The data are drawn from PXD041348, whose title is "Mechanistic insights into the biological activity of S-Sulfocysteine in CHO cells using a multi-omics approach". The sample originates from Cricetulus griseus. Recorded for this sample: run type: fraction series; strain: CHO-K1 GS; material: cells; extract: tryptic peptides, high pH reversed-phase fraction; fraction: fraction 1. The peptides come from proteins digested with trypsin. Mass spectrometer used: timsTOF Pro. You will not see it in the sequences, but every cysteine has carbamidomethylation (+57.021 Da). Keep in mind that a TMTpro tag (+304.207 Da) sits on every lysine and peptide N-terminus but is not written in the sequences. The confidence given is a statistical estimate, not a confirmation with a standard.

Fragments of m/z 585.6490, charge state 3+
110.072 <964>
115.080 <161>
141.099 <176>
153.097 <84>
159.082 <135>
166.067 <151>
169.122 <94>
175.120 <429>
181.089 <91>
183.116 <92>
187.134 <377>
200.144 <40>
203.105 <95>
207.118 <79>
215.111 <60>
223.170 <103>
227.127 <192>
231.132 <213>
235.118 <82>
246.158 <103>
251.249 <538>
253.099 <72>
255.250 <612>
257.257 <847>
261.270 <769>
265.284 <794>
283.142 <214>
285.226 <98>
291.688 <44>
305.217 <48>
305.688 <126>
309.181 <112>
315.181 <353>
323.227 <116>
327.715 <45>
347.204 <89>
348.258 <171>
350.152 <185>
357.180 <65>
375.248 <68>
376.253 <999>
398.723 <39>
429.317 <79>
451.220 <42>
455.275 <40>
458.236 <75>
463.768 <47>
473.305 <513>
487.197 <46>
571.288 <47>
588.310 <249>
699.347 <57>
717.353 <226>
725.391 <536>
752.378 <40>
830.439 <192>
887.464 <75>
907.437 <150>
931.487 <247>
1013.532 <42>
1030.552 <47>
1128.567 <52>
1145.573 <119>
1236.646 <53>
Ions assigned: [(110.07, "imm H"), (175.12, "y1"), (246.16, "y2"), (305.22, "intact tag"), (305.69, "b3++"), (348.26, "a1"), (357.18, "LEN internal"), (376.25, "b1"), (473.31, "b2"), (571.29, "y5-NH3"), (588.31, "y5"), (699.35, "y6-H2O"), (717.35, "y6"), (725.39, "b4"), (830.44, "y7"), (931.49, "y8"), (1013.53, "y9-NH3"), (1030.55, "y9"), (1128.57, "y10-NH3"), (1145.57, "y10")]
Sequence: APHDVTLENIDAR
Reliability: 0.99
Other candidates: n/a
Mods: only the fixed ones; Theoretical neutral mass: 1753.9284 Da; Precursor error: -1.8 ppm; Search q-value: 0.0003; Protein's organism: Cricetulus griseus